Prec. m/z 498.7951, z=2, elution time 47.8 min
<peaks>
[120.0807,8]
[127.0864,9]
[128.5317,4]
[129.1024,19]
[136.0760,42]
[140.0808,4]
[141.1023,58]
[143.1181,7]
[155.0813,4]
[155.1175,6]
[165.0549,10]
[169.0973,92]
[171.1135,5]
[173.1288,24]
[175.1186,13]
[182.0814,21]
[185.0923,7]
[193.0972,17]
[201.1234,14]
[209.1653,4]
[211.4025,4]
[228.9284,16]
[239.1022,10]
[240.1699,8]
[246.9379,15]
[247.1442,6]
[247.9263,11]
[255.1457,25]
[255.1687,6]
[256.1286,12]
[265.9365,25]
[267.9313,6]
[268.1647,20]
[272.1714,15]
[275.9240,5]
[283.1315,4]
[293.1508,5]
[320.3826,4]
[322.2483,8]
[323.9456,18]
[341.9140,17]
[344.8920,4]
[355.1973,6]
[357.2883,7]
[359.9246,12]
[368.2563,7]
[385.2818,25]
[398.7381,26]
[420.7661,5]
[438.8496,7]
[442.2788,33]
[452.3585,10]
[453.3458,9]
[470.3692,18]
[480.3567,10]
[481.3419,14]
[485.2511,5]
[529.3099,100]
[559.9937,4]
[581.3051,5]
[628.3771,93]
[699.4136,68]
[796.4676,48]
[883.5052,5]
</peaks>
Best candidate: LSPAVSGLPR, 99%
Modifications: none | Calculated monoisotopic mass: 995.5764 Da | Precursor error: -0.7 ppm | Bonds covered: 8 of 9 | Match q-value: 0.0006 | Taxon: Salpingoeca rosetta | Measured neutral mass: 995.576 Da | Residues whose order the peaks leave open: G7-L8
Peak assignments: int PA-CO = 141.1023, int AV-CO = 143.1181, int PA = 169.0973, int AV = 171.1135, a2 = 173.1288, y1 = 175.1186, int SP = 185.0923, b2 = 201.1234, y2-NH3 = 255.1457, int SPA = 256.1286, int PAV = 268.1647, y2 = 272.1714, int SPAV = 355.1973, y8^2 = 398.7381, y4 = 442.2788, y5 = 529.3099, y6 = 628.3771, y7 = 699.4136, y8 = 796.4676, y9 = 883.5052

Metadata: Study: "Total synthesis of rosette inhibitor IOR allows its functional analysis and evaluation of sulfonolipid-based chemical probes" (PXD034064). The study examines the function and protein binding partners of the bacterial sulfonolipid IOR-1A, an inhibitor of rosette formation in the choanoflagellate Salpingoeca rosetta. Synthetic photoaffinity IOR probes were applied to live cells or lysates of S. rosetta and of the bacteria Algoriphagus machipongonensis and Echinicola pacifica. After UV crosslinking, probe-bound proteins were enriched and identified by chemical proteomics. Peptides were produced with trypsin as the protease.